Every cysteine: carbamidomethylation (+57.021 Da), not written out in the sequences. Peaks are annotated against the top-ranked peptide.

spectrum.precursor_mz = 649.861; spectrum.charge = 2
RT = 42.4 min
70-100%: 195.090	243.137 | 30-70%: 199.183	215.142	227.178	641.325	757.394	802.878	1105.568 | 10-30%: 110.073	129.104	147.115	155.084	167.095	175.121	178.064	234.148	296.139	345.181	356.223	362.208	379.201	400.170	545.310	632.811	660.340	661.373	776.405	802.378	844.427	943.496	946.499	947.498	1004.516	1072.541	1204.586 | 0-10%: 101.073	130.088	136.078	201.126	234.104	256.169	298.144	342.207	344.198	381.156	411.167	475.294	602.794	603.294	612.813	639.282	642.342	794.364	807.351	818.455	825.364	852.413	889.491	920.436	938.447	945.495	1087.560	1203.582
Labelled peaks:
y1 +R: 175.121
y5: 545.310
y6 +N[Deamidated]: 660.340
y7 +P: 757.394
y7^2: 379.201
y8 +S: 844.427
y9 +V: 943.496
y10 +E: 1072.541
b2 +II: 227.178
b3 +E: 356.223
a2: 199.183
internal-GVV: 256.169
internal-IEV: 342.207
Possible peptides:
1. IIEVSPN[Deamidated]GVVDR [0.99]
Modified residues: deamidation on N7; Elemental formula: C56H95N15O20; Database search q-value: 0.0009; Protein: ATP-binding cassette domain-containing protein (RAK27_02555, A0AAW9JV58); Protein positions: 507-518; Organism: Carnobacterium maltaromaticum

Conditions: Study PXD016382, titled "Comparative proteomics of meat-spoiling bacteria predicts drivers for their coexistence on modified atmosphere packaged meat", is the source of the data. Sample details: material: bacterial cells; medium: meat simulation medium; time: exponential growth phase. enzyme=trypsin. The instrument in this experiment was Q Exactive HF-X; ions were fragmented by HCD.